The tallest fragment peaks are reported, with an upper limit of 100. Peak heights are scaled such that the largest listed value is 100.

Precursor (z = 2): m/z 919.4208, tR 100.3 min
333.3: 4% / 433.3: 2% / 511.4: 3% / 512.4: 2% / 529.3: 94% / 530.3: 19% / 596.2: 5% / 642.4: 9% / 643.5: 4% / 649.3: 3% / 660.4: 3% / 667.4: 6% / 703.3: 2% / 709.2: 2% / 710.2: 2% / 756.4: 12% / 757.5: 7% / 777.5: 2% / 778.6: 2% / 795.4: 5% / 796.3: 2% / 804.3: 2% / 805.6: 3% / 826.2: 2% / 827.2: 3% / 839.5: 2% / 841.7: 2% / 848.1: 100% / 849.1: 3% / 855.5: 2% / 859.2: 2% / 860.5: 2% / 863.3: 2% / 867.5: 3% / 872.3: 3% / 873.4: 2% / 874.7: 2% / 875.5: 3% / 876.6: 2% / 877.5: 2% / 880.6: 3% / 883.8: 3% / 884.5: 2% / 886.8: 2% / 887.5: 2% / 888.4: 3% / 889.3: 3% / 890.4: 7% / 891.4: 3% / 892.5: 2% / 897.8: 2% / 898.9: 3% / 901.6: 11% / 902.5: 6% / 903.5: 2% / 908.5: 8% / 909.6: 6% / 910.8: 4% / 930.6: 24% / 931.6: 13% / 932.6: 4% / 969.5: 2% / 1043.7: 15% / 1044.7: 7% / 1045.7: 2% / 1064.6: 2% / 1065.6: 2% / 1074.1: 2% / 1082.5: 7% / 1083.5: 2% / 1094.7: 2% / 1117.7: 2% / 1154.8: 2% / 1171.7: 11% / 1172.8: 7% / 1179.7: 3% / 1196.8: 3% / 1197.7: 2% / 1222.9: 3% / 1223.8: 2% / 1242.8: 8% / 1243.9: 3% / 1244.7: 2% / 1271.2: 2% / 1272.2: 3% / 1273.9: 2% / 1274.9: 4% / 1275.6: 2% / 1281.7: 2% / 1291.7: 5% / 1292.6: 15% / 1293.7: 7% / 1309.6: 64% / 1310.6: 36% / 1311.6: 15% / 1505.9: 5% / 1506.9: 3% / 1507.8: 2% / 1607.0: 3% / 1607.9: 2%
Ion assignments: y3 at 333.3 | y5-H2O at 511.4 | y5 at 529.3 | y5 M+1 at 530.3 | b5 at 596.2 | y6 at 642.4 | y6 M+1 at 643.5 | b6-H2O at 649.3 | b6 at 667.4 | y7 at 756.4 | y7 M+1 at 757.5 | b7 at 795.4 | b7 M+1 at 796.3 | b8-H2O at 890.4 | b8 at 908.5 | y8 at 930.6 | y8 M+1 at 931.6 | y9 at 1043.7 | y9 M+1 at 1044.7 | b9 at 1082.5 | b9 M+1 at 1083.5 | y10-NH3 at 1154.8 | y10 at 1171.7 | y10 M+1 at 1172.8 | y11 at 1242.8 | y11 M+1 at 1243.9 | b11-H2O at 1291.7 | b11-NH3 at 1292.6 | b11-NH3 M+1 at 1293.7 | b11 at 1309.6 | b11 M+1 at 1310.6
Matches:
1. DSDDYAQLC[+71.0371]NIPVTGR, 90%
Elemental formula: C76H120N22O29S; Calculated mass: 1836.8312 Da; Matched intensity: 59%; Protein match: Latent-transforming growth factor beta-binding protein 1 (LTBP1, Q14766); Residues: 1569-1584; Species: Homo sapiens; Residues whose order the peaks leave open: D1-Y5, P12-V13, T14-R16

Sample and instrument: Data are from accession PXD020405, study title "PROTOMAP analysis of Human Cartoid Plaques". Biological source: Homo sapiens. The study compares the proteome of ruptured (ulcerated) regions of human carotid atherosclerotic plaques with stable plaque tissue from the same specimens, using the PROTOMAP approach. 100 µg protein extract separated on 10% SDS-PAGE; each lane cut into 22 bands, in-gel trypsin digestion; label-free LC-MS/MS on LTQ or LTQ Orbitrap Velos. Experimental condition: material: carotid atherosclerotic plaque tissue; clinical group: carotid atherosclerosis; method: SDS-PAGE in-gel tryptic digest, label-free LC-MS/MS; fraction: gel band 2. The digestion used trypsin. How were the ions fragmented? By CID. Fragment masses are of low resolution, good to about 0.5 m/z.